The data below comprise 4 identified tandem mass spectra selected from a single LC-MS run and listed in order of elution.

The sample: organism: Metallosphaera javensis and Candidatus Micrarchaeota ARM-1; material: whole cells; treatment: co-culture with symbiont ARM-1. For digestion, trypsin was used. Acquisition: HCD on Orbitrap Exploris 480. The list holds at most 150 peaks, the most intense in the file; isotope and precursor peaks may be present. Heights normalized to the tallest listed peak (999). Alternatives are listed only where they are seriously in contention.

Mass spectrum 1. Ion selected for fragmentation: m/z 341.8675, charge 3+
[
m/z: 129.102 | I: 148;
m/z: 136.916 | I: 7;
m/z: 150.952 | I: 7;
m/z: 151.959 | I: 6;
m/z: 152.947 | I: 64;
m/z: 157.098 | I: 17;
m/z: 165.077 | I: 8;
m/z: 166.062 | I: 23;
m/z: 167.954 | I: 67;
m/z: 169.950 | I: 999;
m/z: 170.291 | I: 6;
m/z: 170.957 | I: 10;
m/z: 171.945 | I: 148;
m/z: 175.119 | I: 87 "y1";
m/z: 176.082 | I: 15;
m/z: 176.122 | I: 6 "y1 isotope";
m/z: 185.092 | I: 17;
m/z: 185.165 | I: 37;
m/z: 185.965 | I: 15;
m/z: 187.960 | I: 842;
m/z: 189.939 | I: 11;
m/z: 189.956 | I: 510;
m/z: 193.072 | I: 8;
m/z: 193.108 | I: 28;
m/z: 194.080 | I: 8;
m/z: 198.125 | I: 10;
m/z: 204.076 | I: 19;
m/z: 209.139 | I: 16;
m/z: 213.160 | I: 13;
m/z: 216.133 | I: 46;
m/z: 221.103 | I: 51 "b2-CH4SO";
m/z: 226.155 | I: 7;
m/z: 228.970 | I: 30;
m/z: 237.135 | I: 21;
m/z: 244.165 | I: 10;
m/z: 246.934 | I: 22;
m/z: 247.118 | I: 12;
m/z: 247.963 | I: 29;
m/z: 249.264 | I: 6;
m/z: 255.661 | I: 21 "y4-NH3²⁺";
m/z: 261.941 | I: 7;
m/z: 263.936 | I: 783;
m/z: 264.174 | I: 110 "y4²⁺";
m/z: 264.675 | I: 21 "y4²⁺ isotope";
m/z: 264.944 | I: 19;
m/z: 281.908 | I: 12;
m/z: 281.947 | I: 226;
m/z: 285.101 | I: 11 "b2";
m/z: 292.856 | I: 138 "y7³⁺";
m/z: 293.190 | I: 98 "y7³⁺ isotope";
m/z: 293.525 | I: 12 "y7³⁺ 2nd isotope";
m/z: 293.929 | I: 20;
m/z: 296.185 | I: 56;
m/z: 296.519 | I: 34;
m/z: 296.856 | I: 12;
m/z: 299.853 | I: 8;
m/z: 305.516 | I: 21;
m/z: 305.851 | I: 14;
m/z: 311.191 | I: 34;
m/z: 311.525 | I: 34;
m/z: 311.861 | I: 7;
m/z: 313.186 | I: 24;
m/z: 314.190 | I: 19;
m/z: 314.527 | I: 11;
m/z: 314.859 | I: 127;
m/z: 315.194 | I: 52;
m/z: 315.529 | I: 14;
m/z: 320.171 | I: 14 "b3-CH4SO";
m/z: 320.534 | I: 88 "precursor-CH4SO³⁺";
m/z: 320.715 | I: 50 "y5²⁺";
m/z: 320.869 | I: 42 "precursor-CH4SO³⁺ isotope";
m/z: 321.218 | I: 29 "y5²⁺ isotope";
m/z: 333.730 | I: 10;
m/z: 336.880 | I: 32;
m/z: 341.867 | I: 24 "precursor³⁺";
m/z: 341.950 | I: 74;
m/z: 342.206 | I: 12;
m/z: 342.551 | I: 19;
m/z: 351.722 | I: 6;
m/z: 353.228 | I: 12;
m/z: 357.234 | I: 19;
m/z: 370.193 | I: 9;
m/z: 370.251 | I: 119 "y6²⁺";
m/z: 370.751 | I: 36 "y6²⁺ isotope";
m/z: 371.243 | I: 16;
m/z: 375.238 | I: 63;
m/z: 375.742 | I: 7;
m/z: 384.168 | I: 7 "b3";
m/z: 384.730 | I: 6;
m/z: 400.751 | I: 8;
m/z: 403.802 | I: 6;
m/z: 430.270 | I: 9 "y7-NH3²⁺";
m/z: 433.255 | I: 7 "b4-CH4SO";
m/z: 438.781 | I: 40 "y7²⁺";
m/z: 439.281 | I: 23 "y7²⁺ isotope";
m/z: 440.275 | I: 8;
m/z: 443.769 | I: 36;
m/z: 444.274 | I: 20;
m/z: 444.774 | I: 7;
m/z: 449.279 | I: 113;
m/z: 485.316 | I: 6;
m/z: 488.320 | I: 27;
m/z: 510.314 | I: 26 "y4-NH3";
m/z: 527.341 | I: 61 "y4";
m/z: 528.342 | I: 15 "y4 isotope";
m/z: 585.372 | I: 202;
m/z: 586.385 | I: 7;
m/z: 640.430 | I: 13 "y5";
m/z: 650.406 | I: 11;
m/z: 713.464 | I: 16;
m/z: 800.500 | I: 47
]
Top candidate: M[Oxidation]HVIPVRR (prob. 90%)
Modified residues: oxidation on M1
Elemental formula: C44H78N16O10S

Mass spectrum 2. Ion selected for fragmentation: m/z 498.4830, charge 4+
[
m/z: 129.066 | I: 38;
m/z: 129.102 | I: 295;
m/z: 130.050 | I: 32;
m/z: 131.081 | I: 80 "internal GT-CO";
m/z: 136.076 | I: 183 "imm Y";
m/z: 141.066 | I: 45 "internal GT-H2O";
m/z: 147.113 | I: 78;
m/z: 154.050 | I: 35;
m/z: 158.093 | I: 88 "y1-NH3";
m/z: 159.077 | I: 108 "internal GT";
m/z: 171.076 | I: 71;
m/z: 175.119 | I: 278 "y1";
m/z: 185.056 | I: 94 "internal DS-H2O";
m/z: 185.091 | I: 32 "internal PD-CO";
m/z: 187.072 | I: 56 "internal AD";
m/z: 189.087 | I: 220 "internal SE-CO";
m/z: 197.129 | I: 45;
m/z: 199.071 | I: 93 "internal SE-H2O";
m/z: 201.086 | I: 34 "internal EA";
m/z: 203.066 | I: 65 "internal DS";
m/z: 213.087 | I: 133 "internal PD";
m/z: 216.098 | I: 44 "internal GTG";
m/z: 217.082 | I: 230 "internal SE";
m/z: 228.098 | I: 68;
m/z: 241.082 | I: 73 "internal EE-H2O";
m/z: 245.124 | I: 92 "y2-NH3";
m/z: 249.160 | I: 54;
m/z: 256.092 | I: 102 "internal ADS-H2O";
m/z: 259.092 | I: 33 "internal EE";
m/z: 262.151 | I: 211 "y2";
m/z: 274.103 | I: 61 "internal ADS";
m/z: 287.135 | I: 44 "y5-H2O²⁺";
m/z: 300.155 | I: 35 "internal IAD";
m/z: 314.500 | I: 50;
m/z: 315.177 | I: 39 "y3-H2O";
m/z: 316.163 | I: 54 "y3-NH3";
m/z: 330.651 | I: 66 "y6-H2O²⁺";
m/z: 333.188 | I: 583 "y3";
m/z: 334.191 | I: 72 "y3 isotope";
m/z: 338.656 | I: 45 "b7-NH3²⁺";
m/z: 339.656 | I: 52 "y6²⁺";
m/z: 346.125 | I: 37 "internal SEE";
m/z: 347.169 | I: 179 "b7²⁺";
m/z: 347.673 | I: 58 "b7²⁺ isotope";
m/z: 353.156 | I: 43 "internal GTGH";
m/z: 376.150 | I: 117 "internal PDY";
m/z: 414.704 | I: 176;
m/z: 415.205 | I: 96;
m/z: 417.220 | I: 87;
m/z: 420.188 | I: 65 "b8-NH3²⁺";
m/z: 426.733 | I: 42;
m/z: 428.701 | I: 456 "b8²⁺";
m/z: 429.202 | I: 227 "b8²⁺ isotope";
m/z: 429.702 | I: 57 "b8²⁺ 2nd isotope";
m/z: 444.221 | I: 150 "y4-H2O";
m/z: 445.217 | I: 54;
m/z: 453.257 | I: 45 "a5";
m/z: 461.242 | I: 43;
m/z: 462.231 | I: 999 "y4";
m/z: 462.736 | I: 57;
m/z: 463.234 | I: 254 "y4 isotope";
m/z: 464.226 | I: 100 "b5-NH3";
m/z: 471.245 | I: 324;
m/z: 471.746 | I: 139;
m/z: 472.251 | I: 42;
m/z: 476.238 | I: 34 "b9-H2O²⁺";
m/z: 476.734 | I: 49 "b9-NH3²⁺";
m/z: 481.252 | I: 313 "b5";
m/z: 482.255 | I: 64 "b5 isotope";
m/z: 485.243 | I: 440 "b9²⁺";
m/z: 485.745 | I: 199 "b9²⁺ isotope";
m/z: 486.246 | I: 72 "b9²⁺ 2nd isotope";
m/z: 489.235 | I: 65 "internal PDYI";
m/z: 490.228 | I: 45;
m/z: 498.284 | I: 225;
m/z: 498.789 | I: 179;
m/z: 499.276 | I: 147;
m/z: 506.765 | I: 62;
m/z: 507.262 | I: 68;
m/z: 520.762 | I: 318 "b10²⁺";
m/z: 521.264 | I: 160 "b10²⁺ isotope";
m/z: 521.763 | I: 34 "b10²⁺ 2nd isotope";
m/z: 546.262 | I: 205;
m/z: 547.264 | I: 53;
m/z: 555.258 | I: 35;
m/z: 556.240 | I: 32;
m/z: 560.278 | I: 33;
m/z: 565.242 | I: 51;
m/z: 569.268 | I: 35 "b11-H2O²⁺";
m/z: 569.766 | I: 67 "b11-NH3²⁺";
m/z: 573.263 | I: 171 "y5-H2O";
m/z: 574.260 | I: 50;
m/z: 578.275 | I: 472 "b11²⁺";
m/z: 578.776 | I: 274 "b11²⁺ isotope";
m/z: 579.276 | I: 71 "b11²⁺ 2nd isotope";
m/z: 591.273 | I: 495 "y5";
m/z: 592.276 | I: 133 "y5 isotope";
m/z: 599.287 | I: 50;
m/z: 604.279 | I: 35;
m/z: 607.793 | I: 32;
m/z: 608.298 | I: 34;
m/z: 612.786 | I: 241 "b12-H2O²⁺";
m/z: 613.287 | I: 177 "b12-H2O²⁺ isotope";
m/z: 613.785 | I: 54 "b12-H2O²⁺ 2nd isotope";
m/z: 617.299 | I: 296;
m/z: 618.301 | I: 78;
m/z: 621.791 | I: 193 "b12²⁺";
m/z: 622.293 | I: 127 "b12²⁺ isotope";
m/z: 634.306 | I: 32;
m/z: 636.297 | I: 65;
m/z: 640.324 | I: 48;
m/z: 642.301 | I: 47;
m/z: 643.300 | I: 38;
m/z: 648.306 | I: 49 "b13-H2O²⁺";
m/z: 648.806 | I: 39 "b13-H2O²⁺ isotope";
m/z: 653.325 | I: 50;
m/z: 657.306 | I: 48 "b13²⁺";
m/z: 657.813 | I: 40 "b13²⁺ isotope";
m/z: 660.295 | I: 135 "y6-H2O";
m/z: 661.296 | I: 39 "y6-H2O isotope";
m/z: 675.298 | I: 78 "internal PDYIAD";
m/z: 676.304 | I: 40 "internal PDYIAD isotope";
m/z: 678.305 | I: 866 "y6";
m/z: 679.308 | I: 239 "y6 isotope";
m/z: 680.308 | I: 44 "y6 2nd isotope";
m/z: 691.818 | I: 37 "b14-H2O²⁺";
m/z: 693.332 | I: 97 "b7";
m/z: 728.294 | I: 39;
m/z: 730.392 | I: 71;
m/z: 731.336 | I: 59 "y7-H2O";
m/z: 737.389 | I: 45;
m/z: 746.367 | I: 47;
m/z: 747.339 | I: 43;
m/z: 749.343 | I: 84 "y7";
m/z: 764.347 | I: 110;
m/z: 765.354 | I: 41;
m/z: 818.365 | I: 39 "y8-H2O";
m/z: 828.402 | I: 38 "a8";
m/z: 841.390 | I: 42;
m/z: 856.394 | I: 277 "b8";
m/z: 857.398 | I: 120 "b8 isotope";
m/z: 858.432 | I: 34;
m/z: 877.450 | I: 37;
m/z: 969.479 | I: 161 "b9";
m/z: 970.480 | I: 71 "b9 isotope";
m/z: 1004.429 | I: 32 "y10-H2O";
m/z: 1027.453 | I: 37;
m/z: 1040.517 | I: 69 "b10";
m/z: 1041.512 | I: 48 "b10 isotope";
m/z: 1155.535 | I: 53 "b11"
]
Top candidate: KGTGHPDYIADSASEEASR (prob. 99%)
Modified residues: none
Elemental formula: C82H127N25O33

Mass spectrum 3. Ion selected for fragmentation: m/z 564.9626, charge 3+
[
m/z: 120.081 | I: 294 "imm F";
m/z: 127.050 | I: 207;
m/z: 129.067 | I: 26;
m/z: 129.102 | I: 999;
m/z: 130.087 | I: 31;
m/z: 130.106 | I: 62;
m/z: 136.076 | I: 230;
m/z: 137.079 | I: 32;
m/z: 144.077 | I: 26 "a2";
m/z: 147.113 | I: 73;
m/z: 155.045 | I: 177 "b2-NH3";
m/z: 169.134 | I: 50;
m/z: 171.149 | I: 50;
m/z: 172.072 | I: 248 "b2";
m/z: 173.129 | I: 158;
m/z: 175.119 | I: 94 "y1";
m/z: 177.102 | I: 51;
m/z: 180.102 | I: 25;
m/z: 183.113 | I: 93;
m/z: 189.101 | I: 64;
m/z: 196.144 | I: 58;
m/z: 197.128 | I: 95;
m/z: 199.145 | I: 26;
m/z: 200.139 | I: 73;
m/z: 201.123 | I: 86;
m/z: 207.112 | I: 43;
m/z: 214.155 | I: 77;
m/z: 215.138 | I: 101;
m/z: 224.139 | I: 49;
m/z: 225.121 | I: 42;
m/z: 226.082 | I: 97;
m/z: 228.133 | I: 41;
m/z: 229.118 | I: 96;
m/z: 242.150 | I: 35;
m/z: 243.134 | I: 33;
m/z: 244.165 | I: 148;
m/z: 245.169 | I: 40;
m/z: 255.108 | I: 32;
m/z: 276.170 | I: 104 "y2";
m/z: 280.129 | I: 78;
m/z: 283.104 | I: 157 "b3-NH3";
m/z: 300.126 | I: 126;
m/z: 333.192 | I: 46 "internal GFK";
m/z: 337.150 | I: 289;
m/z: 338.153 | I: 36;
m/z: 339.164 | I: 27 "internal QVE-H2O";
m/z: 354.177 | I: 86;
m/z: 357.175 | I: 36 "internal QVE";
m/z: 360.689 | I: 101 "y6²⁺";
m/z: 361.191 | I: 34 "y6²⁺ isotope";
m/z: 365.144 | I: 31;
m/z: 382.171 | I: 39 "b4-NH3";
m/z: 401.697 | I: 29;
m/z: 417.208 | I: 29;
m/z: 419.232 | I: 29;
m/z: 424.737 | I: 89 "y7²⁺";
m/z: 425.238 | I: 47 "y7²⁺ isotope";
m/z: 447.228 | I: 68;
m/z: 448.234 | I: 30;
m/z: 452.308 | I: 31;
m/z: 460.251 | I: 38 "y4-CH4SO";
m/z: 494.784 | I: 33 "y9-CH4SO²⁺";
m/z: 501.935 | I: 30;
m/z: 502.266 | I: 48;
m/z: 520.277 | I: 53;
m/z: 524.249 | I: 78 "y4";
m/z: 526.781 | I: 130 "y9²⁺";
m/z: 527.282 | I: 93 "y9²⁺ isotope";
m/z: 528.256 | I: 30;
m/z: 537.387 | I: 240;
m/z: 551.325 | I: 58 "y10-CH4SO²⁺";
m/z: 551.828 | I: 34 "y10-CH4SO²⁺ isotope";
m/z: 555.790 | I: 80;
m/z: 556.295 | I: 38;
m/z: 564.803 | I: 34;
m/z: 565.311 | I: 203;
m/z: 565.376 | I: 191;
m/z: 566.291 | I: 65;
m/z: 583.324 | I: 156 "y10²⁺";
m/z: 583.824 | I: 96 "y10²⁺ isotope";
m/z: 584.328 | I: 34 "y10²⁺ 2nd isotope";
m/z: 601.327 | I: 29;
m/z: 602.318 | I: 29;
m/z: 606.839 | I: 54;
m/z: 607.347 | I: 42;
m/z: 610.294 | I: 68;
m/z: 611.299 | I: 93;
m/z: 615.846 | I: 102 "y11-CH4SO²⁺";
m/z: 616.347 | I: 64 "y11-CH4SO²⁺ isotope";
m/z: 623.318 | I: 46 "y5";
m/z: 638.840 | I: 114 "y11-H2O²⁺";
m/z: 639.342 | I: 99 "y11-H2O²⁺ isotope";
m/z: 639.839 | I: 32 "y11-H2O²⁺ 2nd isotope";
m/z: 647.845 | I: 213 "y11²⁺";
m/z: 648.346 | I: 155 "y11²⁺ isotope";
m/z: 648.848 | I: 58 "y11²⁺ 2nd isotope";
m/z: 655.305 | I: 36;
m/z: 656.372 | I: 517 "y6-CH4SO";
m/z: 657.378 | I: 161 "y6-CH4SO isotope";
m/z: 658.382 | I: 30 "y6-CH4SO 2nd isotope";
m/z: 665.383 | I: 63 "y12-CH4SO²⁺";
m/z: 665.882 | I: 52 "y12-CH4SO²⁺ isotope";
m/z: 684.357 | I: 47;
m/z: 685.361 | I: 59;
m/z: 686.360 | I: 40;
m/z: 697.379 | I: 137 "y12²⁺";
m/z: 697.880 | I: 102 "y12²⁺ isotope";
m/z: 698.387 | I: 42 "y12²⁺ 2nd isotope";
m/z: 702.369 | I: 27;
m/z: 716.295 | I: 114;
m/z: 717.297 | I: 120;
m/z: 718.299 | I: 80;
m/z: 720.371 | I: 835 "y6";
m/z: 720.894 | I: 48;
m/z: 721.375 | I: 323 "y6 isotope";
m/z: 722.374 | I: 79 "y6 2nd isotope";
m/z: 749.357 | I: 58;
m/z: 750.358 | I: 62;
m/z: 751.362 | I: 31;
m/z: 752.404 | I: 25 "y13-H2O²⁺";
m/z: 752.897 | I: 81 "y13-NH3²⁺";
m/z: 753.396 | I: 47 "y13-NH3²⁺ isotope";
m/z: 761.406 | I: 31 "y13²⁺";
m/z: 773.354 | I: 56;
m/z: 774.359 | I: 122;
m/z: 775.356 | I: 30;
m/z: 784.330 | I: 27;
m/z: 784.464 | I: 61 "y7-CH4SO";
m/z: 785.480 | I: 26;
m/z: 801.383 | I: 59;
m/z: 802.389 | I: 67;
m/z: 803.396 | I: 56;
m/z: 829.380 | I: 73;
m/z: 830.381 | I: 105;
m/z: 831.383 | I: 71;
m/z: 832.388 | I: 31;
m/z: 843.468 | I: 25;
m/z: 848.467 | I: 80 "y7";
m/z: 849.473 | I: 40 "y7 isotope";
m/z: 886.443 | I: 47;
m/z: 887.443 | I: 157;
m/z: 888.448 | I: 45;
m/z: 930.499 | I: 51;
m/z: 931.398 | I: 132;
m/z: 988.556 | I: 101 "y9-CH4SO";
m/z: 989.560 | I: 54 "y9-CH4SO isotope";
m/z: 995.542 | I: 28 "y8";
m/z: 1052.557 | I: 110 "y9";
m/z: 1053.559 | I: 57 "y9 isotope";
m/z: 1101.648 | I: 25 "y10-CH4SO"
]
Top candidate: GNQVEIGFKPVTM[Oxidation]TR (prob. 99%)
Modified residues: oxidation on M13
Elemental formula: C73H121N21O23S

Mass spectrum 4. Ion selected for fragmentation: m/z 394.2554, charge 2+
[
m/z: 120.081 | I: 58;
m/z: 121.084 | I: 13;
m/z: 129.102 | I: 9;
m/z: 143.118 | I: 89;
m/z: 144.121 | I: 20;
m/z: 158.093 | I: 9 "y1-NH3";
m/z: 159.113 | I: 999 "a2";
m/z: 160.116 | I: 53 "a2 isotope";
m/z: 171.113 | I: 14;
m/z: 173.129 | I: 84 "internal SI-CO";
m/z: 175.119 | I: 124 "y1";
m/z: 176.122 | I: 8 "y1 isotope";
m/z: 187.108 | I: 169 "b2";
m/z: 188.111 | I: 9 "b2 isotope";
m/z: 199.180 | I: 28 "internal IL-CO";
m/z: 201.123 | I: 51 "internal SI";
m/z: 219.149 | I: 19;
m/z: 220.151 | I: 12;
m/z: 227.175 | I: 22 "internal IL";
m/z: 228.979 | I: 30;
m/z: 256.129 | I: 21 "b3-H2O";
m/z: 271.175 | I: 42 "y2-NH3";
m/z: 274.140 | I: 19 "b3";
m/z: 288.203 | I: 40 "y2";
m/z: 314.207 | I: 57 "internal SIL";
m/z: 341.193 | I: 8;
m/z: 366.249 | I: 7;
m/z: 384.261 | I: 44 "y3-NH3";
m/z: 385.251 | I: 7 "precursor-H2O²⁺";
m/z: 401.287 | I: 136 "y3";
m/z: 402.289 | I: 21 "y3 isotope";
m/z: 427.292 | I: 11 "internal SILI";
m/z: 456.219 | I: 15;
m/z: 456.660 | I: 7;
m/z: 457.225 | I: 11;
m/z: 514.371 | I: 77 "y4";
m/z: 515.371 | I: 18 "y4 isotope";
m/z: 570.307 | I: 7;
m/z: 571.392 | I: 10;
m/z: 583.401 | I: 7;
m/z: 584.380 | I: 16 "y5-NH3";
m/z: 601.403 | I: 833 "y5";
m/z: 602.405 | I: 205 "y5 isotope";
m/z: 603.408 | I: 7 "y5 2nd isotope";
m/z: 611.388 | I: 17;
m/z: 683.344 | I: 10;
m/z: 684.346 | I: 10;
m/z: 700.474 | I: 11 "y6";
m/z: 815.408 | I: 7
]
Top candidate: SVSILIR (prob. 99%)
Modified residues: none
Elemental formula: C35H66N10O10